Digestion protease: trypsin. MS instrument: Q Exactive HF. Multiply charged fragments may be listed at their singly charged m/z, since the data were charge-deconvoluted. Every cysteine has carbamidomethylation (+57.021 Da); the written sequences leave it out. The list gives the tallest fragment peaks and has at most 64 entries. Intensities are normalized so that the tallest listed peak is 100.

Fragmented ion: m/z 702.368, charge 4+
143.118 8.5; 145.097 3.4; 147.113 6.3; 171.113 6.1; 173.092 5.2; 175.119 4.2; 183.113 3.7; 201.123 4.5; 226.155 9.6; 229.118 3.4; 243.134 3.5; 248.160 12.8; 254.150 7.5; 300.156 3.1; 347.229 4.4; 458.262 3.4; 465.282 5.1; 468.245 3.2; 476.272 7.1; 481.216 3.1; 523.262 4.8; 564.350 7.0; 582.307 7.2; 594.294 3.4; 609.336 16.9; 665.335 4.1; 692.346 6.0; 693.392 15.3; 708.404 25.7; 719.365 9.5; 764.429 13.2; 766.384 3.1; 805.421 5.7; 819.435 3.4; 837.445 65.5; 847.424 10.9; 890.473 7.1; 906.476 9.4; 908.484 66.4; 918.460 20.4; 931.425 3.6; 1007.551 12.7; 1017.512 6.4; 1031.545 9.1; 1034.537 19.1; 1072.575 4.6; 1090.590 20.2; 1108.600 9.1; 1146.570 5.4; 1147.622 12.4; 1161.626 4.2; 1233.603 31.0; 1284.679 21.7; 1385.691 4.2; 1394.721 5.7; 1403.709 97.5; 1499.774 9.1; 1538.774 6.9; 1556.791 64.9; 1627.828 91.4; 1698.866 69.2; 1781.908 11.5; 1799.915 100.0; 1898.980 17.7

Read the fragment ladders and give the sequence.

The 4+ precursor ion, m/z 702.368, has neutral mass 2805.443 Da.

y ions in order from the C-terminus, measured from water plus a proton (19.018):
y1 147.113: +128.095 = K
y2 248.160: +101.047 = T
y3 347.229: +99.069 = V
y4 476.272: +129.043 = E
y6 692.346: +216.074 = a gap, perhaps D + T, or E + S
y8 906.476: +214.130 = a gap, perhaps L/I + T
y9 1034.537: +128.061 = Q
y10 1147.622: +113.085 = L/I
y11 1284.679: +137.057 = H
y13 1499.774: +215.095 = a gap, perhaps N + T, or Q + S
y14 1556.791: +57.017 = G
y15 1627.828: +71.037 = A
y16 1698.866: +71.038 = A
y17 1799.915: +101.049 = T
y18 1898.980: +99.065 = V
Mass difference, last y ion to MH+: 907.47 = an open gap

b ions in order from the N-terminus, measured from a proton (1.007):
b 609.336: +608.329 = an open gap
b 708.404: +99.068 = V
b 837.445: +129.041 = E
b 908.484: +71.039 = A
b 1007.551: +99.067 = V
b 1108.600: +101.049 = T
b 1394.721: +286.121 = an open gap

Across the two ladders, b 1394.721 to the complement of y 1499.774: 87.04 = S
Across the two ladders, b 1394.721 to the complement of y 1284.679: 128.06 = Q

These singly charged ions give only part of the sequence: [gap 608.329]VEAVTAAGSQHLQ[gap 214.130][gap 216.074]EVTK. Leu and Ile weigh the same, so both are written L.

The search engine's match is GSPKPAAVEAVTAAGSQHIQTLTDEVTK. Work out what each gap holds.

Gap 608.329 -> GSPKPAA (608.328)
Gap 214.130 -> TL (214.132)
Gap 216.074 -> TD (216.075)
Its calculated mass is 2805.451 Da, and the precursor gives 2805.443.

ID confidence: 99%
Fragment ions: [(143.118, "internal-AV-CO"), (145.097, "internal-TA-CO"), (147.113, "y1"), (171.113, "internal-AV"), (173.092, "internal-TA"), (183.113, "internal-VT-H2O"), (201.123, "internal-VT"), (226.155, "internal-PK"), (229.118, "internal-VE"), (248.160, "y2"), (300.156, "internal-AVE"), (347.229, "y3"), (458.262, "y4-H2O"), (465.282, "internal-PKPAA"), (468.245, "internal-PAAVE"), (476.272, "y4"), (564.350, "internal-PKPAAV"), (609.336, "b7"), (692.346, "y6"), (708.404, "b8"), (819.435, "b9-H2O"), (837.445, "b9"), (890.473, "b10-H2O"), (906.476, "y8"), (908.484, "b10"), (1007.551, "b11"), (1017.512, "y9-NH3"), (1034.537, "y9"), (1090.590, "b12-H2O"), (1108.600, "b12"), (1147.622, "y10"), (1161.626, "b13-H2O"), (1284.679, "y11"), (1394.721, "b16"), (1499.774, "y13"), (1538.774, "y14-H2O"), (1556.791, "y14"), (1627.828, "y15"), (1698.866, "y16"), (1781.908, "y17-H2O"), (1799.915, "y17"), (1898.980, "y18")]